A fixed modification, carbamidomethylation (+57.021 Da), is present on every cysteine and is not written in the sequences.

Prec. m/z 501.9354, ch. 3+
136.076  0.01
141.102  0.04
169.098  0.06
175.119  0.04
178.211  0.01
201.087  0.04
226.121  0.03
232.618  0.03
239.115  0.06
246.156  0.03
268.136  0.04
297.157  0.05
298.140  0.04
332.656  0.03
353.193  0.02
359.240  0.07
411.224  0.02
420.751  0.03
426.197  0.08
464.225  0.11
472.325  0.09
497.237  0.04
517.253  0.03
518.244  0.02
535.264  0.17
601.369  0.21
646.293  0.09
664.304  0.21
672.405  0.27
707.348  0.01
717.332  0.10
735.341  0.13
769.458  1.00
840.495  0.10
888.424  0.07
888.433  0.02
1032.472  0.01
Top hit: HTPQAEAPAELLAR [0.99]
Modified residues: none
Formula: C65H106N20O21
Monoisotopic mass: 1502.7841 Da
Mass error: +0.2 ppm
Intensity explained: 96%
Cleavages seen: 11 of 13
From protein: non-specific serine/threonine protein kinase (LOC113500953, A0A7E5WAL1)
Species: Trichoplusia ni
Neutral mass: 1502.784 Da
Residues whose order the peaks leave open: H1-T2, P3-Q4
Fragment ions: y1 = 175.12, y2 = 246.16, y3 = 359.24, y4 = 472.33, y5 = 601.37, y6 = 672.41, y7 = 769.46, y8 = 840.50, y8^2 = 420.75, b2 = 239.12, b4 = 464.23, b4^2 = 232.62, b5 = 535.26, b5^2 = 268.14, b6 = 664.30, b6^2 = 332.66, b7 = 735.34, b10 = 1032.47, b5-18 = 517.25, b6-18 = 646.29, b7-18 = 717.33, a7 = 707.35, int AP-28 = 141.10, int AP = 169.10, int AE = 201.09, int PQ = 226.12, int PQA = 297.16, int EAP = 298.14, int PAEL = 411.22, int PQAE = 426.20, int PQAEA = 497.24

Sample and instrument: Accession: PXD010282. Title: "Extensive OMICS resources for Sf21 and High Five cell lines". Organisms in this study: Spodoptera frugiperda and Trichoplusia ni. Sample conditions: strain: High Five; material: cells; extract: tryptic peptides, high pH reversed-phase prefractionated; method: MaxQuant Andromeda peak list, HCD FTMS. Cleaved with trypsin. The peak lists were processed by MaxQuant, which moves fragments of known charge to their 1+ m/z.